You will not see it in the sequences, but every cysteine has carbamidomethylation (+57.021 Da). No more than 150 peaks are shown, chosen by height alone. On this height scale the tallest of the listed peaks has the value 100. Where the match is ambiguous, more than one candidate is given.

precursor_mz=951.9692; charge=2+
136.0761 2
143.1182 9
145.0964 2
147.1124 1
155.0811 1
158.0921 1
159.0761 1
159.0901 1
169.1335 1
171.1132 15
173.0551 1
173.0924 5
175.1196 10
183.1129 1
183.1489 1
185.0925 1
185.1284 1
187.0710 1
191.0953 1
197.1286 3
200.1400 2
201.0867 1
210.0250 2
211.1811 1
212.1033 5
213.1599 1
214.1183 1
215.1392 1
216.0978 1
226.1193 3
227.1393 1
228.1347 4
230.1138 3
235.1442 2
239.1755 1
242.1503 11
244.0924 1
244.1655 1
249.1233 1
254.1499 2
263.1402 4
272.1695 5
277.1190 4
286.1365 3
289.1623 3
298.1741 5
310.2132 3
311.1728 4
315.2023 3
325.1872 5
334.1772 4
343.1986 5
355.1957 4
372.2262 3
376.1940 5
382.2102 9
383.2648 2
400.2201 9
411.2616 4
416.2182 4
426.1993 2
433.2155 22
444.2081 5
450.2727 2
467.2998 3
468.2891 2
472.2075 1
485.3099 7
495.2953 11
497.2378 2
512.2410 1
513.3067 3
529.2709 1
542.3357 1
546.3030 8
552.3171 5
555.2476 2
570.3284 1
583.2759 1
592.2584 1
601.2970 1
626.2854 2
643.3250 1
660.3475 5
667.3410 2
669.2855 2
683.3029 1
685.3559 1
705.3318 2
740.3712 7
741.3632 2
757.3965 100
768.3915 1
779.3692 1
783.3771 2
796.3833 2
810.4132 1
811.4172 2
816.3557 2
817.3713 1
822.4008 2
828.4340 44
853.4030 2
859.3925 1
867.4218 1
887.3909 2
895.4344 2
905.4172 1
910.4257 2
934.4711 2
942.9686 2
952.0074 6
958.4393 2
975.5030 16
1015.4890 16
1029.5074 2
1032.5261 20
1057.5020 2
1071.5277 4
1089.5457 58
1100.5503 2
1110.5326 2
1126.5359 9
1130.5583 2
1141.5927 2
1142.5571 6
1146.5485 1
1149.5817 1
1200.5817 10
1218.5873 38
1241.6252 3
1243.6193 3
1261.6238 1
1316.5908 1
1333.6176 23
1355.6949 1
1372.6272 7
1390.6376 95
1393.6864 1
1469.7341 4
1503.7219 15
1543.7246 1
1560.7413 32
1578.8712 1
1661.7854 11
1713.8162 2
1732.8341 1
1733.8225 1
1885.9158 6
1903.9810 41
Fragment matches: a2 143.12 | int AT-CO 145.10 | int AT-H2O 155.08 | y1-NH3 158.09 | int TG 159.08 | b2 171.11 | int GD 173.06 | int AT 173.09 | y1 175.12 | int LA 185.13 | int EG 187.07 | int NL-CO 200.14 | int PN 212.10 | int NL 228.13 | int ATG 230.11 | b3 242.15 | int EGG 244.09 | y2 289.16 | a4 315.20 | b4-H2O 325.19 | b4 343.20 | a5 372.23 | y3 376.19 | b5-H2O 382.21 | b5 400.22 | y4 433.22 | a6 485.31 | b6-H2O 495.30 | b6 513.31 | y5-NH3 529.27 | y5 546.30 | b7-H2O 552.32 | b7 570.33 | y6 660.35 | b8-H2O 667.34 | b8 685.36 | y7-NH3 740.37 | y7 757.40 | b9-H2O 796.38 | y17-H2O^2 822.40 | y8 828.43 | b10-H2O 853.40 | b11-H2O 910.43 | precursor-H2O^2 942.97 | y9 975.50 | y10-NH3 1015.49 | y10 1032.53 | b12-H2O 1057.50 | y11-H2O 1071.53 | y11 1089.55 | b13 1146.55 | y12-H2O 1200.58 | y12 1218.59 | y13-NH3 1316.59 | y13 1333.62 | y14-H2O 1372.63 | y14 1390.64 | y15 1503.72 | y16-NH3 1543.72 | y16 1560.74 | y17 1661.79 | y18 1732.83
Leading candidate: GLATGLGDEGGFAPNLGSNR - 0.99
Error: +0.4 ppm; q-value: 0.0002

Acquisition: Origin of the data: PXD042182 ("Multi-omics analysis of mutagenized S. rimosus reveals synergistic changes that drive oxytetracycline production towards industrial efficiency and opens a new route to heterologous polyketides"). Sample species: Streptomyces rimosus subsp. rimosus. The sample: material: cells. The enzyme used for digestion was trypsin. The instrument was Q Exactive HF. Fragment m/z values are singly charged equivalents where a charge could be assigned, and as recorded otherwise.